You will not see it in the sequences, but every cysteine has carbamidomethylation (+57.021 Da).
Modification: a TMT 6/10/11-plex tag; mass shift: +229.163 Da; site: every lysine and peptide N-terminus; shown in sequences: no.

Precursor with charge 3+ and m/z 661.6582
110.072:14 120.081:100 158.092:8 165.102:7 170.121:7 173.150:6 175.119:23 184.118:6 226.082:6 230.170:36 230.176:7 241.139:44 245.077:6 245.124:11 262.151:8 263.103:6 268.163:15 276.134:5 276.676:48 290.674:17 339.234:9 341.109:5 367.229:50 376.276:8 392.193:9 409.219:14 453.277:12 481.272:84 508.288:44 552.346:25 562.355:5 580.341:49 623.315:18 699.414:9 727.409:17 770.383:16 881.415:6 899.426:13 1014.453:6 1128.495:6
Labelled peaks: imm(H) = 110.072, imm(F) = 120.081, y1-NH3 = 158.092, y1 = 175.119, b1 2+ = 184.118, tag ion = 230.170, b2 2+ = 241.139, int. DE = 245.077, y2-NH3 = 245.124, y2 = 262.151, int. FD = 263.103, int. FQ = 276.134, b3 2+ = 290.674, a1 = 339.234, b1 = 367.229, y3-NH3 = 392.193, y3 = 409.219, a2 = 453.277, b2 = 481.272, y4 = 508.288, a3 = 552.346, b3 = 580.341, y5 = 623.315, a4 = 699.414, b4 = 727.409, y6 = 770.383, y7-H2O = 881.415, y7 = 899.426, y8 = 1014.453, y9 = 1128.495
First choice: HNVFQNDEFDVFSR
Estimated probability: 0.99
Modified residues: only the fixed ones
Chemical formula: C86[13C]4H128N23[15N]O27
Calculated monoisotopic mass: 1981.9485 Da
Precursor mass error: +2.1 ppm
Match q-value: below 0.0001
Species: Homo sapiens
Order not fixed by the main ion series: none

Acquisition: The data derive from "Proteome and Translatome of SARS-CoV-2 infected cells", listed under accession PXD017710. Organism of origin: Homo sapiens. Experimental condition: run type: fraction series; material: cells; fraction: 4. enzyme=trypsin. Mass spectrometer Q Exactive HF, fragmentation HCD.